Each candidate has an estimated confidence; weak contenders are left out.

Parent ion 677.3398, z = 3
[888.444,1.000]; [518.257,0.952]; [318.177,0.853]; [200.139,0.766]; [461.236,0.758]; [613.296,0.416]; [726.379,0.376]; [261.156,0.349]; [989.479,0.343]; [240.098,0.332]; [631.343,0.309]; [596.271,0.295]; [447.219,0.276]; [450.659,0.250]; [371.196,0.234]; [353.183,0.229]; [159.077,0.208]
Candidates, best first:
1. NLQQEISDLTEQIAEGGK(+57.02) (prob. 0.20)
2. NLQQEISDLTEQIAE(+57.02)GGK (prob. 0.15)
Annotation (best match):
- 200.139: a2
- 261.156: y2
- 318.177: y3
- 371.196: y7-H2O^2
- 447.219: y4
- 518.257: y5
- 596.271: b5-NH3
- 613.296: b5
- 631.343: y6
- 726.379: b6
- 888.444: y8

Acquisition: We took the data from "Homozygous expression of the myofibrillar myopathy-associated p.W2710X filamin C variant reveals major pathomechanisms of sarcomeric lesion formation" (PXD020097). Sample origin: Mus musculus. Experimental condition: material: soleus muscle fiber sarcoplasm, laser-microdissected; extract: tryptic digest. For digestion, trypsin was used. Tandem mass spectra were obtained on Q Exactive.